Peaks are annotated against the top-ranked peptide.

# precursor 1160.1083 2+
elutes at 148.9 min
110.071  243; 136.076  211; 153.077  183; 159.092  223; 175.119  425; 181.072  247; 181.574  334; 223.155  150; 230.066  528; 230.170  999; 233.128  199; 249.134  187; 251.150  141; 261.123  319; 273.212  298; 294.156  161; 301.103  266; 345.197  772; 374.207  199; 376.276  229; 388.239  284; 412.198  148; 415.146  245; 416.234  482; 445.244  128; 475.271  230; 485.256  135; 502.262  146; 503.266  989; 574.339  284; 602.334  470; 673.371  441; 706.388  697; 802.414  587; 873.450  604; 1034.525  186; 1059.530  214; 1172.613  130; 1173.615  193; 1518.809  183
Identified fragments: 175.12 (y1 +R), 706.39 (y6), 1034.53 (y9 +AQE), 345.20 (b1 +(+229.16)-D), 416.23 (b2 +A), 503.27 (b3 +S), 602.33 (b4 +V), 673.37 (b5 +A), 802.41 (b6 +E), 873.45 (b7 +A), 1059.53 (b8 +W), 1172.61 (b9 +L), 485.26 (b3-H2O), 388.24 (a2), 475.27 (a3), 574.34 (a4), 233.13 (int. PY-CO), 261.12 (int. PY), 374.21 (int. PYL), 445.24 (int. PYLA), 136.08 (immonium Y), 159.09 (immonium W), 230.17 (whole tag)
Proposed sequence: (+229.16)-DASVAEAWLIAQEPYLASR (0.99)
Modifications: a TMT 6/10/11-plex tag on the N-terminus | Monoisotopic mass: 2318.2110 Da | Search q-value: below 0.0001 | Protein: Spectrin beta chain, erythrocytic (Sptb, P15508) | Protein's organism: Mus musculus | Observed mass: 2318.202 Da | Residues the ladder does not order: A11-E13, P14-S18

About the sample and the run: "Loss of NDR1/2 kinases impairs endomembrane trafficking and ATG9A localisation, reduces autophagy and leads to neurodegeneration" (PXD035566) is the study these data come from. The analysed material came from Mus musculus. Sample details: strain: C57BL/6J background; material: hippocampus; time: postnatal day 20; extract: total proteome (phospho-enrichment flow-through), high-pH reversed-phase fraction; tmt mix: 5 control and 5 Ndr1/2 double knockout hippocampi; fraction: high-pH fraction 4. Cleaved with trypsin. Data were collected with HCD fragmentation on Orbitrap Eclipse.